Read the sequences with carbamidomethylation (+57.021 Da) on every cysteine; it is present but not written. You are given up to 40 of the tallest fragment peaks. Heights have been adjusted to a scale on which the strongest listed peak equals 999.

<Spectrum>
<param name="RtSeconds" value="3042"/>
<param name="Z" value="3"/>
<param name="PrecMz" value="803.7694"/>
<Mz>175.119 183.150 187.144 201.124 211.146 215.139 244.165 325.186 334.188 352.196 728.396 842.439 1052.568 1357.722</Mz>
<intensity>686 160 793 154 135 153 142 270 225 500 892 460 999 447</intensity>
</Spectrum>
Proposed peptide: LTHPPRELVGAGEPLNPEVIDR
Posterior probability: 90%
Formula: C106H173N31O33
Share of listed intensity explained: 95%
Cleavages seen: 6 of 21
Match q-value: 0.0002
Stretches of unproven order: L1-T2, P4-E13, P14-L15, P17-D21
Fragment assignments: [(175.119, "y1"), (728.396, "y6"), (842.439, "y7"), (1052.568, "y9"), (215.139, "b2"), (352.196, "b3"), (1357.722, "b13"), (334.188, "b3-H2O"), (187.144, "a2"), (183.150, "PL-CO internal"), (211.146, "PL internal"), (325.186, "PLN internal")]

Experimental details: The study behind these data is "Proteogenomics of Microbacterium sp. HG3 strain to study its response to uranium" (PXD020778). The sample was taken from Microbacterium sp. Sample conditions: strain: HG3. Enzyme used for proteolysis: trypsin. Note that the instrument was Q Exactive HF.